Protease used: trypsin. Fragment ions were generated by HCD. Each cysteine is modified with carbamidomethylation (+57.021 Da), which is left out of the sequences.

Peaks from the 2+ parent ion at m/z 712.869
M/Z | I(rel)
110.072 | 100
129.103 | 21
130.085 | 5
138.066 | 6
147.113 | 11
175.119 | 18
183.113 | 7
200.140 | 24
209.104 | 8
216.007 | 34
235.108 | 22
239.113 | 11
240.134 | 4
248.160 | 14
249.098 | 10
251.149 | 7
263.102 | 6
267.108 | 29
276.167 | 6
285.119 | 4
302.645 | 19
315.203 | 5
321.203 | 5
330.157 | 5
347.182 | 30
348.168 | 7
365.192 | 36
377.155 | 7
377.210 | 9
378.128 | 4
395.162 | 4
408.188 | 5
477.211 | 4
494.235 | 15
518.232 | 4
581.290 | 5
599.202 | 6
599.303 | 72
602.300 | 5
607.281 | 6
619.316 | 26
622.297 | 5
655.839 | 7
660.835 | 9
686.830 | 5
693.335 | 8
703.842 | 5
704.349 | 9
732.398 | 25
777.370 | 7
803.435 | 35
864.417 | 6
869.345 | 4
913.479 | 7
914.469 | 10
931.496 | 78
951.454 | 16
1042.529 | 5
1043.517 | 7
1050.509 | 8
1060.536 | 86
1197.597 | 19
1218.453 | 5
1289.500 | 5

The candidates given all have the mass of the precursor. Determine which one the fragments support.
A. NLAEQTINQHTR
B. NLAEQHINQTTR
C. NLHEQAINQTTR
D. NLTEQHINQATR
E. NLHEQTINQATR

Option C: NLHEQAINQTTR.

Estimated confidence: 99%
Annotated peaks:
m/z 110.072: imm. H
m/z 1060.536: y9
m/z 931.496: y8
m/z 599.303: y10(2+)
m/z 365.192: b3
m/z 803.435: y7
m/z 347.182: b3-18
m/z 267.108: HE internal
m/z 619.316: y5
m/z 732.398: y6
m/z 200.140: a2
m/z 1197.597: y10
m/z 175.119: y1
m/z 494.235: b4
m/z 239.113: HE-28 internal
m/z 249.098: HE-18 internal
m/z 914.469: y8-17
m/z 377.210: y3
m/z 704.349: precursor-17(2+)
m/z 693.335: b6
m/z 655.839: y11(2+)
m/z 348.168: b3-17
m/z 251.149: LH internal
m/z 913.479: y8-18
m/z 1043.517: y9-17
m/z 276.167: y2
m/z 622.297: b5
m/z 1042.529: y9-18
m/z 477.211: b4-17